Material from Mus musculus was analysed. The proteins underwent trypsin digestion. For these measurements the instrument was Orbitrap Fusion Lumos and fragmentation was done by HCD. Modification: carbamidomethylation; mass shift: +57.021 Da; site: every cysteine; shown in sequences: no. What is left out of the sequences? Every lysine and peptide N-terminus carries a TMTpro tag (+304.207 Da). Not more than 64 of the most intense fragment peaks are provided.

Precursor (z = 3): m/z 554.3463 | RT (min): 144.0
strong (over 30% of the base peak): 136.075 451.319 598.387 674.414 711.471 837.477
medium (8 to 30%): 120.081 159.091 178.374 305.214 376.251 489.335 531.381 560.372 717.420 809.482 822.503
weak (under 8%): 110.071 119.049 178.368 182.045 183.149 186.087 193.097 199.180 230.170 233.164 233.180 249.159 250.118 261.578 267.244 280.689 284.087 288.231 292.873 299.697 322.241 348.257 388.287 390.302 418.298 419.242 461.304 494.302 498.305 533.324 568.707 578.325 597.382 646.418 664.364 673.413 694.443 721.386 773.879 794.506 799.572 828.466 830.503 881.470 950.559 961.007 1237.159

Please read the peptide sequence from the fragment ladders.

Charge 3+ and m/z 554.3463 put the neutral mass of the precursor at 1660.017 Da.

y-ion ladder, read starting at the C-terminus, from H2O plus a proton (19.018):
y1 451.319: +432.301 = K(+304.21)
y2 598.387: +147.068 = F
y3 711.471: +113.084 = L/I
Last y -> MH+ (whole peptide): 949.55 = a stretch of undetermined residues

b-ion series, N-terminus onward, starting at 1.007 (a proton):
b1 376.251: +375.244 = A with the terminal +304.21
b2 489.335: +113.084 = L/I
b3 560.372: +71.037 = A
b4 674.414: +114.042 = N
b5 837.477: +163.063 = Y
b6 950.559: +113.082 = L/I
Remainder from the last b ion to MH+ minus water: 692.45 = a stretch of undetermined residues

The match is ALANYILFK (calculated mass 1660.021 Da). Note that the steps do not separate L from I.

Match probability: 0.99
Explained peaks: 120.081 (imm. F), 136.075 (imm. Y), 186.087 (AN internal), 299.697 (y2^2+), 305.214 (tag ion), 348.257 (a1), 376.251 (b1), 451.319 (y1), 489.335 (b2), 560.372 (b3), 598.387 (y2), 646.418 (a4), 674.414 (b4), 694.443 (y3-NH3), 711.471 (y3), 809.482 (a5), 837.477 (b5), 950.559 (b6)